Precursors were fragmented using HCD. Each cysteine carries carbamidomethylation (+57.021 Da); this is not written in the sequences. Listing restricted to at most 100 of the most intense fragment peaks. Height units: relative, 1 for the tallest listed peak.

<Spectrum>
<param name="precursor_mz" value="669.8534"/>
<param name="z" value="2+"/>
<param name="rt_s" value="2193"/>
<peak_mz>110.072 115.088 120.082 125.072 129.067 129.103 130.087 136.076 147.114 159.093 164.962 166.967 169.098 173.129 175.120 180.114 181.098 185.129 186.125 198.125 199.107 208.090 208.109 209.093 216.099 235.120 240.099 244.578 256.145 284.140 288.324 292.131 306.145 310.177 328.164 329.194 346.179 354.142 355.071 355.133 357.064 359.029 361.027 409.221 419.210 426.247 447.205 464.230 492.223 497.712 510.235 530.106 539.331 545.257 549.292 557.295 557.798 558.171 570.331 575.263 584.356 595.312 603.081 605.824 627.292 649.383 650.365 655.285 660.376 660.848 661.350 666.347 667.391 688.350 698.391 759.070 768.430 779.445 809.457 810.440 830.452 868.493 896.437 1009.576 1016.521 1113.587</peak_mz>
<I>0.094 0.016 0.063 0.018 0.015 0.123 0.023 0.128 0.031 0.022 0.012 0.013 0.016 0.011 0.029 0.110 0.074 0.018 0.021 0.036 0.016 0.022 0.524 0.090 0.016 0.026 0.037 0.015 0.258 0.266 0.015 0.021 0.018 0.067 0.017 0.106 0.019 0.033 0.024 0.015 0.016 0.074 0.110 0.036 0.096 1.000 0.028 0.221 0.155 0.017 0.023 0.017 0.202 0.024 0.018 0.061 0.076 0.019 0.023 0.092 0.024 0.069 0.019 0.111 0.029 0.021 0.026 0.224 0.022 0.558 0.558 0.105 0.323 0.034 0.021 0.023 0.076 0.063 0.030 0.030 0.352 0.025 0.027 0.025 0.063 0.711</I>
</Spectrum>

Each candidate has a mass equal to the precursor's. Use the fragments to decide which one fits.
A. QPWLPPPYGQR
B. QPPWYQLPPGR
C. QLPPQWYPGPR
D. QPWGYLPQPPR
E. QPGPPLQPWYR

Answer: B, QPPWYQLPPGR. In terms of matched b and y ions, the counts are 4 for A, 9 for B, 4 for C, 4 for D and 4 for E.

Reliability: almost certain, 99%
Interpreted peaks:
y1 175.120
y3 329.194
y4 426.247
y5 539.331
y6 667.391
y7 830.452
y9 1113.587
y9(2+) 557.295
y10(2+) 605.824
y4-NH3 409.221
y6-NH3 650.365
b2-H2O 208.109
b2-NH3 209.093
b3-NH3 306.145
b4-NH3 492.223
b5-NH3 655.285
b7-NH3 896.437
a2 198.125
prec-H2O(2+) 660.848
PW-CO internal 256.145
PW internal 284.140
YQ internal 292.131
PWY internal 447.205
PWYQ internal 575.263
PWYQL internal 688.350
Y immonium 136.076
W immonium 159.093
y9(2+) 13C 557.798
prec-H2O(2+) 13C 661.350